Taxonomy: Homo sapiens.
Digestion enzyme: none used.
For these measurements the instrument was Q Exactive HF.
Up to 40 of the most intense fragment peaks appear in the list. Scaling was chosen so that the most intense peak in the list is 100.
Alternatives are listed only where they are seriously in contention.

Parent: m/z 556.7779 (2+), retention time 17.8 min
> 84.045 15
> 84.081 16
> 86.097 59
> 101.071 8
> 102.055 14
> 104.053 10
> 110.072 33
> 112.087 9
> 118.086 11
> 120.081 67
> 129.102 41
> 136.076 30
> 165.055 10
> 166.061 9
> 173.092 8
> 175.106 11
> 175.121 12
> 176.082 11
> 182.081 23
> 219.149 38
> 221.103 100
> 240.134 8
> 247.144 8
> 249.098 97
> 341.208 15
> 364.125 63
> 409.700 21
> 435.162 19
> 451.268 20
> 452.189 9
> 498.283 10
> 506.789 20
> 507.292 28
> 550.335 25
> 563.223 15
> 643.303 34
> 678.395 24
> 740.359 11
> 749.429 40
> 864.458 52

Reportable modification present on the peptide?
Yes, the peptide carries cyclisation to pyroglutamate on the N-terminus.

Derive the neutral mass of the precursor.
Result 1111.541 Da; calc: (m/z − 1.00728) × 2.

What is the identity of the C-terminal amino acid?
It is tyrosine (Y).

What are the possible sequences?
(pyro)-QHDAQVRLY
Conf.: 99%
Next best: none

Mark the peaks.
a1: 84.045
Imm-L/I: 86.097
Imm-Q: 101.071
Imm-H: 110.072
Imm-R-NH3: 112.087
Imm-Y: 136.076
y1: 182.081
a2: 221.103
b2: 249.098
b3: 364.125
b7 2+: 409.700
b4: 435.162
y3: 451.268
int HDAQ: 452.189
y4: 550.335
b5: 563.223
y5: 678.395
y6: 749.429
y7: 864.458

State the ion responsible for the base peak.
m/z 221.103 is due to a2, that is, the first 2 residues (QH), charge 1+, minus CO.

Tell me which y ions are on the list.
y1, y3, y4, y5, y6 and y7.

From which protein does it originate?
Lamin-B1 (LMNB1, P20700), residues 252 to 260.

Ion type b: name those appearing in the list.
b2, b3, b4, b5 and b7.